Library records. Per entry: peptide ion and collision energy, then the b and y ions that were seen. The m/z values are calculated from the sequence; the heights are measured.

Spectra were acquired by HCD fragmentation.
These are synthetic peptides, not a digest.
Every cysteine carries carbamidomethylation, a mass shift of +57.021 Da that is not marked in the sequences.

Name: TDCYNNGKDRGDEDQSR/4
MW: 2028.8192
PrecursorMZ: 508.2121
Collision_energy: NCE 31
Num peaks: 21
175.119 2 y1
217.082 20 b2
262.151 3 y2
377.113 2 b3
390.210 16 y3
421.529 2 y11^3+
459.543 2 y12^3+
481.718 10 y8^2+
497.557 12 y13^3+
505.237 4 y4
539.231 16 y9^2+
551.912 39 y14^3+
603.279 6 y10^2+
605.255 100 y15^3+
631.790 26 y11^2+
634.279 9 y5
643.598 67 y16^3+
688.811 25 y12^2+
745.833 58 y13^2+
806.328 3 y7
827.364 29 y14^2+

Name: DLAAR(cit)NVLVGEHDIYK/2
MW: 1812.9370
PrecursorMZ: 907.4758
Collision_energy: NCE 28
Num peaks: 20
147.113 9 y1
229.118 38 b2
300.155 75 b3
310.176 24 y2
371.193 39 b4
423.260 8 y3
538.287 8 y4
643.841 6 y11^2+
675.346 19 y5
722.383 6 y12^2+
741.389 18 b7
757.902 15 y13^2+
793.420 18 y14^2+
849.962 6 y15^2+
861.410 93 y7
960.479 69 y8
1073.563 100 y9
1172.631 37 y10
1286.674 92 y11
1443.759 5 y12

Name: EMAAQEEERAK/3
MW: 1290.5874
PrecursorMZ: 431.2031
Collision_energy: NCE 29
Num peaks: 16
147.113 5 y1
218.150 3 y2
252.150 1 y4^2+
261.090 3 b2
316.672 2 y5^2+
374.251 8 y3
381.193 10 y6^2+
445.222 31 y7^2+
480.741 74 y8^2+
503.294 14 y4
516.259 100 y9^2+
581.780 5 y10^2+
632.336 21 y5
761.379 43 y6
889.437 10 y7
960.474 3 y8

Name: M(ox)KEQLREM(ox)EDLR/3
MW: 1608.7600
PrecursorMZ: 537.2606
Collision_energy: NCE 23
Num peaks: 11
175.119 1 y1
276.138 5 b2
288.203 77 y2
405.180 2 b3
482.729 3 y7^2+
539.271 3 y8^2+
603.301 7 y9^2+
661.789 100 b10^2+
667.822 29 y10^2+
718.331 2 b11^2+
731.870 5 y11^2+

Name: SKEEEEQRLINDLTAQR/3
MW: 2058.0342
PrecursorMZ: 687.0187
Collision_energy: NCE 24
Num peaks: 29
175.119 3 y1
216.134 44 b2
345.177 14 b3
374.215 3 y3
409.212 1 y7^2+
474.219 7 b4
475.262 10 y4
508.736 5 b8^2+
565.278 13 b9^2+
588.346 15 y5
600.346 6 y10^2+
603.262 5 b5
621.820 38 b10^2+
664.376 24 y11^2+
678.841 11 b11^2+
703.373 7 y6
728.897 18 y12^2+
732.305 8 b6
736.355 23 b12^2+
792.897 8 b13^2+
793.418 25 y13^2+
817.416 23 y7
843.421 4 b14^2+
857.940 30 y14^2+
860.363 1 b7
922.461 100 y15^2+
930.500 4 y8
942.969 1 b16^2+
1043.584 1 y9

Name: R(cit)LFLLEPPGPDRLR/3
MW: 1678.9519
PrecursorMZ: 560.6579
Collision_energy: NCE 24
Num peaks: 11
271.176 11 b2
405.733 2 y7^2+
418.245 5 b3
454.259 57 y8^2+
518.780 36 y9^2+
531.329 1 b4
561.321 17 b10^2+
575.322 86 y10^2+
631.864 64 y11^2+
705.399 100 y12^2+
761.941 7 y13^2+

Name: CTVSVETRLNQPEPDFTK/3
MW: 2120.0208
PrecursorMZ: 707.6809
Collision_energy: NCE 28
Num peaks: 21
147.113 4 y1
248.160 6 y2
262.086 31 b2
361.154 9 b3
395.229 10 y3
417.206 4 y7^2+
448.186 4 b4
510.256 1 y4
607.309 20 y5
644.819 2 b11^2+
672.849 1 y11^2+
723.373 17 y12^2+
736.351 1 y6
787.894 30 y13^2+
833.404 22 y7
837.428 25 y14^2+
880.944 100 y15^2+
930.479 68 y16^2+
981.002 11 y17^2+
1160.573 1 b10
1288.631 1 b11

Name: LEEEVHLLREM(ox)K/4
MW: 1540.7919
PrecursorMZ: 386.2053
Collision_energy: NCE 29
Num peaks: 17
147.113 9 y1
243.134 13 b2
294.148 12 y2
314.845 8 y7^3+
346.692 10 y5^2+
347.867 7 y8^3+
372.177 2 b3
403.234 33 y6^2+
423.191 4 y3
471.763 100 y7^2+
521.297 29 y8^2+
579.292 7 y4
585.819 22 y9^2+
650.340 8 y10^2+
692.376 25 y5
805.460 26 y6
942.519 4 y7

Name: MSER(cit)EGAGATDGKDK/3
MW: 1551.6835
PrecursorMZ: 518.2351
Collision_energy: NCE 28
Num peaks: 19
147.113 11 y1
219.080 32 b2
262.140 7 y2
332.169 39 y6^2+
396.198 31 y8^2+
447.256 35 y4
460.228 32 y10^2+
524.749 48 y11^2+
562.283 43 y5
603.292 21 y12^2+
663.331 68 y6
667.813 35 y13^2+
691.272 21 b6
711.329 100 y14^2+
734.368 11 y7
791.389 61 y8
819.330 8 b8
919.448 26 y10
1048.491 12 y11

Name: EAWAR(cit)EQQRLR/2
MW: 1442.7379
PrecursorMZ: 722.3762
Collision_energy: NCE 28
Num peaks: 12
175.119 73 y1
288.203 17 y2
350.714 6 y5^2+
387.166 34 b3
415.236 8 y6^2+
458.203 27 b4
493.778 8 y7^2+
622.336 20 y9^2+
657.855 100 y10^2+
829.464 24 y6
1156.549 10 b9
1269.633 21 b10

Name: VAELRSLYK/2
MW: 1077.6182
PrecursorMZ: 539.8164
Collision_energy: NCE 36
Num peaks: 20
147.113 79 y1
171.113 57 b2
300.155 13 b3
310.176 42 y2
328.690 4 b6^2+
385.232 1 b7^2+
390.242 16 y6^2+
413.239 1 b4
423.260 2 y3
454.764 14 y7^2+
490.282 64 y8^2+
510.292 8 y4
569.341 14 b5
656.373 28 b6
666.393 15 y5
769.457 76 b7
779.477 48 y6
908.520 92 y7
932.520 50 b8
979.557 100 y8

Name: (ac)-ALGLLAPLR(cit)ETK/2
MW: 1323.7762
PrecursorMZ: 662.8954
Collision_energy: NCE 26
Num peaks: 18
147.113 5 y1
227.139 12 b2
248.160 2 y2
284.160 100 b3
372.716 1 y6^2+
377.203 4 y3
397.245 89 b4
464.777 2 y8^2+
510.329 39 b5
534.288 1 y4
549.830 1 y10^2+
581.366 11 b6
606.372 3 y11^2+
744.425 68 y6
815.462 78 y7
928.546 57 y8
1041.630 4 y9
1098.652 8 y10